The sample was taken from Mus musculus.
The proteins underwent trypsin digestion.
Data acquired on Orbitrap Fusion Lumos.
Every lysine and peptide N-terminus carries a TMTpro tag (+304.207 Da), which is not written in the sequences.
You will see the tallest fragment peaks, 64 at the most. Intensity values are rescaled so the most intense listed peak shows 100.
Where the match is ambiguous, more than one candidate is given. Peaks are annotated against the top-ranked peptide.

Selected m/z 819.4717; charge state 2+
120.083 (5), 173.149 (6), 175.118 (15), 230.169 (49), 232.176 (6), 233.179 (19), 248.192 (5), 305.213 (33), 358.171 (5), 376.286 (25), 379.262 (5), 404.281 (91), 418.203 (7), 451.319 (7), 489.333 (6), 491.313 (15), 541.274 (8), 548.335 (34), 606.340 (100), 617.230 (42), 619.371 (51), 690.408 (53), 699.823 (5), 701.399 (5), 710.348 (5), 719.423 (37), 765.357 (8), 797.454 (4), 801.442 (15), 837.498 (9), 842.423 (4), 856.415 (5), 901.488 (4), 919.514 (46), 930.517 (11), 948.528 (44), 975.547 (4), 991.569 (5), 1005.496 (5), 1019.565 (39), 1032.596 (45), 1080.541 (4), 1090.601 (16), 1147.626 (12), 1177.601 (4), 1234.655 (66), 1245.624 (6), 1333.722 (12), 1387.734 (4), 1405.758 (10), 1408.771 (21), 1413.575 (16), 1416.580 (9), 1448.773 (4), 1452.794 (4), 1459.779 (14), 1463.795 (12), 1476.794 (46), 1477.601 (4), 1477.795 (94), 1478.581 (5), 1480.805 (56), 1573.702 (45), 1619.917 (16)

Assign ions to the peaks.
y1 +K	451.319
y2 +N[-17.0265]	548.335
y3 +A	619.371
y4 +A	690.408
y6 +TQ	919.514
y7 +L	1032.596
y8 +D	1147.626
y9 +S	1234.655
b1 +V	404.281
b2 +S	491.313
b3 +D	606.340
b4 +L	719.423
b6 +TQ	948.528
b7 +A	1019.565
b8 +A	1090.601
y5-NH3	801.442
b6-H2O	930.517
a1	376.286
a7	991.569
whole tag	305.213

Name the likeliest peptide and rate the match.
VSDLTQAAN[-17.0265]K 90%